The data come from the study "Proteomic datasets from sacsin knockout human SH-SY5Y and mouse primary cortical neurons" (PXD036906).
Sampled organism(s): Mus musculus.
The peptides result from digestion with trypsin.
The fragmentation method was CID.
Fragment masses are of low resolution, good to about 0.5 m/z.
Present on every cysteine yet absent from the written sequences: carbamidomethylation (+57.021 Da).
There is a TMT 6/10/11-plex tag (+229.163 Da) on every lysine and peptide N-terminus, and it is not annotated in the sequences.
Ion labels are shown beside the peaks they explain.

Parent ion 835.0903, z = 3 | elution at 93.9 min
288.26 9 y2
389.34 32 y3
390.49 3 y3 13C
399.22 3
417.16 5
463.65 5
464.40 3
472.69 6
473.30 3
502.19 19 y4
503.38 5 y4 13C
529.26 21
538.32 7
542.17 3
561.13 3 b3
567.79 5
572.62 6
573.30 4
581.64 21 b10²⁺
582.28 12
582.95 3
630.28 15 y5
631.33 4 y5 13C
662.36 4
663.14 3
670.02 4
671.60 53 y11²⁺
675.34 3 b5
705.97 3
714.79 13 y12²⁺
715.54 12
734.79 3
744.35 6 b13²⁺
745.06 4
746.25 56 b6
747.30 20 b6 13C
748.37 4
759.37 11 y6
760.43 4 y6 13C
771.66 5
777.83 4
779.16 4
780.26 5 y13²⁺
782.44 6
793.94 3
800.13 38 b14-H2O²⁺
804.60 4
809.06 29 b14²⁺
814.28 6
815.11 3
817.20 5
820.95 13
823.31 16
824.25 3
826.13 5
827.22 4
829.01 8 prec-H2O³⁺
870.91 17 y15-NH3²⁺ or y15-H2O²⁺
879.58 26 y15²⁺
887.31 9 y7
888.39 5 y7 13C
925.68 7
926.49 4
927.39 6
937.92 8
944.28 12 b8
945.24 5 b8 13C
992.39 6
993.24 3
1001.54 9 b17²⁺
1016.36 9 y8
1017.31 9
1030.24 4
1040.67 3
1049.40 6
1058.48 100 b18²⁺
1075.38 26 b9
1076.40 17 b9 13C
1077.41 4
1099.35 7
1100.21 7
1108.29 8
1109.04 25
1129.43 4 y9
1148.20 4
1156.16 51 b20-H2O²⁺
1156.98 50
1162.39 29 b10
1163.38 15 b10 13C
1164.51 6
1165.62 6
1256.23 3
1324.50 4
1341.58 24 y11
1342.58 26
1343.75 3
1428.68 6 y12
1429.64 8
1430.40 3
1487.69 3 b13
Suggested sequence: ETTGGAPTMSPDLEQEQLTIR (confidence 0.99)
PTMs: only the fixed ones
Precursor error: +0.6 ppm
Matched intensity: 63%
Bonds covered: 14 of 20
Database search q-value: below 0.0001